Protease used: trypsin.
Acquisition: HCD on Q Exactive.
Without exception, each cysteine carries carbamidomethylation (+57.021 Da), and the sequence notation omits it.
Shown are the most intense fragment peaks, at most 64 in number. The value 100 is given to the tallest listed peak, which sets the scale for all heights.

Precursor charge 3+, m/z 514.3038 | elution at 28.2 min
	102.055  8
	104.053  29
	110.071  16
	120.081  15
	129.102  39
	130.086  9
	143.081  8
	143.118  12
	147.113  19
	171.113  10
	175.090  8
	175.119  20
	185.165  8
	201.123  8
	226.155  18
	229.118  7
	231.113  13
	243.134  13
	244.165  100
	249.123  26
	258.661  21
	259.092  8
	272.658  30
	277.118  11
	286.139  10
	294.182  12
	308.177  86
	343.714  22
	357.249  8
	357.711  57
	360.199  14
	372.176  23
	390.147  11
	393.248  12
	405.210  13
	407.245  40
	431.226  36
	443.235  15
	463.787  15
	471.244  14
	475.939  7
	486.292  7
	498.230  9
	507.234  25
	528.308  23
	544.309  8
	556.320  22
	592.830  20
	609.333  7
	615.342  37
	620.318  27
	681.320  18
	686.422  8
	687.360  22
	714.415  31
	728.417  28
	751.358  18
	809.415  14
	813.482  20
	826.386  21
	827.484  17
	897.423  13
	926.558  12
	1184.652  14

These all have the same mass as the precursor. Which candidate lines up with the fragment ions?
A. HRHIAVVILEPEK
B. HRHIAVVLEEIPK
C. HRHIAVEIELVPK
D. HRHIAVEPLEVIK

B; HRHIAVVLEEIPK. In terms of matched b and y ions, the counts are 14 for A, 20 for B, 12 for C and 11 for D.

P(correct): 99%
Peak labels: 102.055 imm E | 110.071 imm H | 129.102 y1-18 | 130.086 y1-17 | 143.118 AV-28 internal | 147.113 y1 | 171.113 AV internal | 226.155 y2-18 | 243.134 LE internal | 244.165 y2 | 259.092 EE internal | 272.658 b4^2 | 308.177 b5^2 | 357.249 y3 | 357.711 b6^2 | 372.176 LEE internal | 407.245 b7^2 | 431.226 b3 | 463.787 b8^2 | 471.244 VLEE internal | 486.292 y4 | 528.308 b9^2 | 544.309 b4 | 592.830 b10^2 | 615.342 b5 | 686.422 a6 | 714.415 b6 | 728.417 y6 | 813.482 b7 | 827.484 y7 | 926.558 b8 | 1184.652 b10